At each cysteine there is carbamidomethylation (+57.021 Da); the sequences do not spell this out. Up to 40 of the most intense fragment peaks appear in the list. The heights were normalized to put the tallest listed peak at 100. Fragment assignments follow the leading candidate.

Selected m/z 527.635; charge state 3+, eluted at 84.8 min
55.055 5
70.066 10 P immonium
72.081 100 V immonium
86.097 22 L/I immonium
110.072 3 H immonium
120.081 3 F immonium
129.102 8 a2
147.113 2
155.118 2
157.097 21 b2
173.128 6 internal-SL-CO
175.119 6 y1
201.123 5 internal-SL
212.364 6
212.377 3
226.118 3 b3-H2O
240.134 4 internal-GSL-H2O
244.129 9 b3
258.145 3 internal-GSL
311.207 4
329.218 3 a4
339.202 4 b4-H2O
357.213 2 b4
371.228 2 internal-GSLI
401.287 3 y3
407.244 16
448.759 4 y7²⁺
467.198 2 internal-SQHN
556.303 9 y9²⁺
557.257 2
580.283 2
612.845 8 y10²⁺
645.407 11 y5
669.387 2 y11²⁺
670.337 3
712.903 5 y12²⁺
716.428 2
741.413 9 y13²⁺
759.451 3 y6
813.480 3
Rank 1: VGSLISQHNPFLLR
Assignment confidence: 99%
Elemental formula: C72H117N21O19
Monoisotopic mass: 1579.8835 Da
Explained intensity: 84%
Bond coverage: 10 of 13
Species: Cryptococcus neoformans

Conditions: Source species: Cryptococcus neoformans VNI. Cells were broken by bead beating in lysis buffer and the cytoplasmic extract was cleaned on a concentrator gel. Proteins were reduced, alkylated and digested in-gel with trypsin. Label-free nanoLC-MS/MS was run on an EASY-nLC1000 with a Q Exactive HF. The sample: strain: clinical isolate 2807 (VNI); material: cytoplasmic protein extract of yeast cells; medium: minimal medium. Digestion of the proteins employed trypsin. MS/MS acquired on Q Exactive HF.